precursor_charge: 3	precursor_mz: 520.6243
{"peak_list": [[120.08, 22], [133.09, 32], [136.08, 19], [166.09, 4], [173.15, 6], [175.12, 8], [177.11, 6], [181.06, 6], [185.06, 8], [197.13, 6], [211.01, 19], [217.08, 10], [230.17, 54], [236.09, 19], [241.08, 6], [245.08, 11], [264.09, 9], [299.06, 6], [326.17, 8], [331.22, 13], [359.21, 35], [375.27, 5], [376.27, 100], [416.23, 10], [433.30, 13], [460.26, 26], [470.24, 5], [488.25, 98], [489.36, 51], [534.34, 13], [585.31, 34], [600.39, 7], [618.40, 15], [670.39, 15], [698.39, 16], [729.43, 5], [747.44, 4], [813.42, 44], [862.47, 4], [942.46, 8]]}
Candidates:
1. [TMT6plex]-EQ[Deamidated]PLDEELK[TMT6plex] 99%
Modifications: a TMT 6/10/11-plex tag on the N-terminus, deamidation on Q2 and a TMT 6/10/11-plex tag on K9
Chemical formula: C63[13C]8H116N12[15N]2O24
Error: +0.9 ppm
Intensity explained: 72%
Bonds covered: 8 of 8
Protein match: Sodium/potassium-transporting ATPase subunit alpha-1 (ATP1A1, P05023)
Protein positions: 527-535
Organism: Homo sapiens
Stretches of unproven order: none
Peak assignments: 376.27: y1 +K[TMT6plex], 489.36: y2 +L, 618.40: y3 +E, 747.44: y4 +E, 862.47: y5 +D, 359.21: b1 +[TMT6plex]-E, 488.25: b2 +Q[Deamidated], 585.31: b3 +P, 698.39: b4 +L, 813.42: b5 +D, 942.46: b6 +E, 600.39: y3-H2O, 729.43: y4-H2O, 470.24: b2-H2O, 331.22: a1, 460.26: a2, 670.39: a4, 217.08: int DE-CO, 245.08: int DE, 326.17: int PLD, 230.17: intact tag

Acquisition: The sample was sourced from Homo sapiens. Sample details: strain: HuCCT1; material: biliary tract cancer cells; extract: whole proteome. The protease used was trypsin. The peptides were measured on Q Exactive.